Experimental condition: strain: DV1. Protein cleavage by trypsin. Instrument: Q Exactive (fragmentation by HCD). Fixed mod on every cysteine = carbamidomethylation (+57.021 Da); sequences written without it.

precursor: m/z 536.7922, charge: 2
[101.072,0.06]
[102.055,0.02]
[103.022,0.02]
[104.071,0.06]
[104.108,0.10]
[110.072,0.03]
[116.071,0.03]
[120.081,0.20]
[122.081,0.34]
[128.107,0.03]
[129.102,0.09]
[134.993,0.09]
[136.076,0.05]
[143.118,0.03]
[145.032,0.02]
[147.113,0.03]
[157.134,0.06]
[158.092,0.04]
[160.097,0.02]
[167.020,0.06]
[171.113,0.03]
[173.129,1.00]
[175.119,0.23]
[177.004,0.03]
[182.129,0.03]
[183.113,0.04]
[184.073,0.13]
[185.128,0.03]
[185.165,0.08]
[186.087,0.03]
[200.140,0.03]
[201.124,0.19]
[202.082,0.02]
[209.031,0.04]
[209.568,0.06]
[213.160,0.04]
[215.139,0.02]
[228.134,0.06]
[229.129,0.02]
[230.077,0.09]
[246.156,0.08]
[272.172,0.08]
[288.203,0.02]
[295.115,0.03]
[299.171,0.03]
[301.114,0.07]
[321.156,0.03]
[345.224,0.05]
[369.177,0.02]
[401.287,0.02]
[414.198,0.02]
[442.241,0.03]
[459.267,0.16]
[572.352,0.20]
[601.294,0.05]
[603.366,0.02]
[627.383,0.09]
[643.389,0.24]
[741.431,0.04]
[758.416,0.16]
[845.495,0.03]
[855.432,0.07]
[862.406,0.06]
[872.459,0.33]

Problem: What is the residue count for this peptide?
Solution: 10 residues in total.

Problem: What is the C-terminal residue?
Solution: Arginine (R)

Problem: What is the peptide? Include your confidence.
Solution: SLNDALNVAR
Match probability: 0.99

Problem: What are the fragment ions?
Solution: 173.129: a2+, 872.459: y8+, 643.389: y6+, 175.119: y1+, 572.352: y5+, 201.124: b2+, 459.267: y4+, 758.416: y7+, 230.077: int(ND), 246.156: y2+, 855.432: y8-NH3+, 301.114: int(NDA), 157.134: int(AL-CO), 228.134: int(LN), 345.224: y3+, 183.113: b2-H2O+, 158.092: y1-NH3+, 299.171: int(ALN), 200.140: int(LN-CO), 185.128: int(AL), 442.241: y4-NH3+, 143.118: int(VA-CO), 171.113: int(VA), 202.082: int(ND-CO), 229.129: y2-NH3+, 414.198: int(LNDA)

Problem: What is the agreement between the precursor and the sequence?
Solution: Calculation gives m/z 536.7909, hence an error of +2.4 ppm.

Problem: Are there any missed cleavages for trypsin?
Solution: Missed sites: 0.